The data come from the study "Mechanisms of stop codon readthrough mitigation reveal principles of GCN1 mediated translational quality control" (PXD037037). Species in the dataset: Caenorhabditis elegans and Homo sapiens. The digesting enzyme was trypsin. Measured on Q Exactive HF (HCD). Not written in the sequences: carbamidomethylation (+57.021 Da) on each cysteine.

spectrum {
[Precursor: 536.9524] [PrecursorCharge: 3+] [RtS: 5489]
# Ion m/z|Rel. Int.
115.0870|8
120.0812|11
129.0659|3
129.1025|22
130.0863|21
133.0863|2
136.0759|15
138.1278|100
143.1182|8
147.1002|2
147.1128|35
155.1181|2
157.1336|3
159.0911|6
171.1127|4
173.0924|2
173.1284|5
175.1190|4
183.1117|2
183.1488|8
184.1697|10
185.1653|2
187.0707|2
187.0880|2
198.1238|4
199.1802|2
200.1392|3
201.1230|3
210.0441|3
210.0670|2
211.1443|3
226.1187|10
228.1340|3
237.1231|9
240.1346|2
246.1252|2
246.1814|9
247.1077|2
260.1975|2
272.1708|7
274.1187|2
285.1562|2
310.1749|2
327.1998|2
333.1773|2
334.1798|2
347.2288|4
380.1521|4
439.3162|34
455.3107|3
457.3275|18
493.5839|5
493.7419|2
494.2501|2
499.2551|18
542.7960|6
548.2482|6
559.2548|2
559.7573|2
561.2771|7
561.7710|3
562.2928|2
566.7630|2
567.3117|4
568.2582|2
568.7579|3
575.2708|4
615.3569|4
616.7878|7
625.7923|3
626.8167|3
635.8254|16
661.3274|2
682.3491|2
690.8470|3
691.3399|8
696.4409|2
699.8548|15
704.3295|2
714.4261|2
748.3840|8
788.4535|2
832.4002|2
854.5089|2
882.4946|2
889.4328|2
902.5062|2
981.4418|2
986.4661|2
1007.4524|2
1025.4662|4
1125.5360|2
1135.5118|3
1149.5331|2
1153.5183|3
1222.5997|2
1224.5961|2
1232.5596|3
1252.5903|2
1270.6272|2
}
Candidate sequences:
- LPQGEVRFDGYTVK - 0.99
Modifications: none
Formula: C73H113N19O22
Error: +2.9 ppm
Matched intensity: 35%
Bonds covered: 8 of 13
Observed mass: 1607.835 Da
Interpreted peaks: 120.0812 = imm. F; 129.1025 = y1-H2O+; 130.0863 = y1-NH3+; 136.0759 = imm. Y; 147.1128 = y1+; 183.1488 = a2+; 211.1443 = b2+; 246.1814 = y2+; 347.2288 = y3+; 499.2551 = y13+++; 542.7960 = y9++; 567.3117 = y5+; 626.8167 = y11-H2O++; 635.8254 = y11++; 690.8470 = y12-H2O++; 691.3399 = y12-NH3++; 699.8548 = y12++; 748.3840 = y13++